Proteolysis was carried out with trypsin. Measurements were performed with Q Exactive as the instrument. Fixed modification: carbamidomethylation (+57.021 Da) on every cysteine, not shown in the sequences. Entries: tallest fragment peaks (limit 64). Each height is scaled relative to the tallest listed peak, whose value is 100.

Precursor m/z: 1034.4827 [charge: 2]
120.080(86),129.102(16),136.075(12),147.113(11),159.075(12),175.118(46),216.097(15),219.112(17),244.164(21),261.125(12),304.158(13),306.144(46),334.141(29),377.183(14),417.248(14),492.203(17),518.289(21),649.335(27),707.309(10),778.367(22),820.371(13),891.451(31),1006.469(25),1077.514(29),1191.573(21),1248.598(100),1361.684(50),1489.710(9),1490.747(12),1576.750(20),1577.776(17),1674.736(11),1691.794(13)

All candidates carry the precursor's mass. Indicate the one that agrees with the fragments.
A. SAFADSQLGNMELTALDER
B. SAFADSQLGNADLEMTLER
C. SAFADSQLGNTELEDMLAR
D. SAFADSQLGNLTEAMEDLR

It is B, SAFADSQLGNADLEMTLER. Matched b and y ions per candidate: 15 for A, 21 for B, 14 for C and 14 for D.

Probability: 0.99
Annotated peaks: y1 (175.118); y2 (304.158); y3 (417.248); y4 (518.289); y5 (649.335); y6 (778.367); y7 (891.451); y8 (1006.469); y9 (1077.514); y10 (1191.573); y11 (1248.598); y12 (1361.684); y13 (1489.710); y14 (1576.750); y15 (1691.794); b2 (159.075); b3 (306.144); b4 (377.183); b5 (492.203); b7 (707.309); b8 (820.371); y15-NH3 (1674.736); internal SQ (216.097); internal AF (219.112); imm. F (120.080)